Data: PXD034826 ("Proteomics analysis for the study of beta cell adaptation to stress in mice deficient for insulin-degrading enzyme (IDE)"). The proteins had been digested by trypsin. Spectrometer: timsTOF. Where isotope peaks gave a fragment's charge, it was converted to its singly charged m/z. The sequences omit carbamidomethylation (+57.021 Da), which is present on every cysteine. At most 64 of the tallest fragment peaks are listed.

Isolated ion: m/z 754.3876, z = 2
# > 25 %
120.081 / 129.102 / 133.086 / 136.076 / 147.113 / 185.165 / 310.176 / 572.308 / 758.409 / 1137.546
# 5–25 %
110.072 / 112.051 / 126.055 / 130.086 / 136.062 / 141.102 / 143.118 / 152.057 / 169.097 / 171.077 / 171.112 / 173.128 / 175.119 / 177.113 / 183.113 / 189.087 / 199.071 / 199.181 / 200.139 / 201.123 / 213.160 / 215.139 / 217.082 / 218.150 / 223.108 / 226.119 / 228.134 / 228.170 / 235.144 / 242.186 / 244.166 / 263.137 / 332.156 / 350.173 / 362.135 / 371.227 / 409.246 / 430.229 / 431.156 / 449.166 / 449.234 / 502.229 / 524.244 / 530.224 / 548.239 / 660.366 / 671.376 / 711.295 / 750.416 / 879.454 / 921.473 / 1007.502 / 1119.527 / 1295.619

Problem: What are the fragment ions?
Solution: immonium Y at 136.08 | a2+ at 185.17 | y11+ at 1295.62 | b2+ at 213.16 | y1+ at 175.12 | y4+ at 524.24 | y8+ at 1007.50 | y6+ at 750.42 | y7+ at 879.45

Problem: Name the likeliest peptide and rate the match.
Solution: {"IVSSNQELIYEGR": "very high, 99%"}

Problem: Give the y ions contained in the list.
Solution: y1, y4, y6, y7, y8 and y11.

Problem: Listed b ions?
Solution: b2.

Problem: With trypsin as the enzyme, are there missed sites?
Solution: It has none.

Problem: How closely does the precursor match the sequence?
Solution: Calculated m/z: 754.3912; error: -4.8 ppm.